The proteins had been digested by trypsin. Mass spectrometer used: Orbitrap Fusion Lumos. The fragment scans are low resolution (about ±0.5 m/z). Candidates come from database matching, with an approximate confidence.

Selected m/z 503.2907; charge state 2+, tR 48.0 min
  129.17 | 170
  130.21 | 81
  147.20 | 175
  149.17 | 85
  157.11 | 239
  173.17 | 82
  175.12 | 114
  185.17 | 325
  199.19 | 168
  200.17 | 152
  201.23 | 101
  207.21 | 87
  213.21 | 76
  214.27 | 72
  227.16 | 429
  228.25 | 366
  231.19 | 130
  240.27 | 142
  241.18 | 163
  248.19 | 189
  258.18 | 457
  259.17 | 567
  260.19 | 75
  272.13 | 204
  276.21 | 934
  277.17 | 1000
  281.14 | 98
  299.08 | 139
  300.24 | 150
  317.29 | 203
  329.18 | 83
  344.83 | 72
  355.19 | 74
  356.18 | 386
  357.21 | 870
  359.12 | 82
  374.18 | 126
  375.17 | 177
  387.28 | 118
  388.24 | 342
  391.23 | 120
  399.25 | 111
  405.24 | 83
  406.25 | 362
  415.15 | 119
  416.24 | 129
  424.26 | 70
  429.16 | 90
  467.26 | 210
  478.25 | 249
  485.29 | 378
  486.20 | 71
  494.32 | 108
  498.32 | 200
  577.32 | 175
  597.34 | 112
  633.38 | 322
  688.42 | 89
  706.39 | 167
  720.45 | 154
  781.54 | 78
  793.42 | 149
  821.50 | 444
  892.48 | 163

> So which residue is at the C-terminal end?
Arginine, R.

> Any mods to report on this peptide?
No, none.

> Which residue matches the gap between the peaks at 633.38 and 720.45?
For a gap of 87.07, the match is serine (S), with residue mass 87.03.

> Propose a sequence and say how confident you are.
IATSPYVVR
Estimated confidence: 99%
Could also be: nothing close

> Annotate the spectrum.
a(2) or y(1)-H2O = 157.11, y(1) = 175.12, b(2) = 185.17, a(3) = 258.18, y(5)++ = 317.29, precursor-H2O++ = 494.32, y(5) = 633.38, y(6) = 720.45, y(7) = 821.50, y(8) = 892.48

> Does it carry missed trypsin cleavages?
No missed cleavages.

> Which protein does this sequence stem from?
Uncharacterized protein (SPN3US_0036, G5DEC9), residues 521 to 529.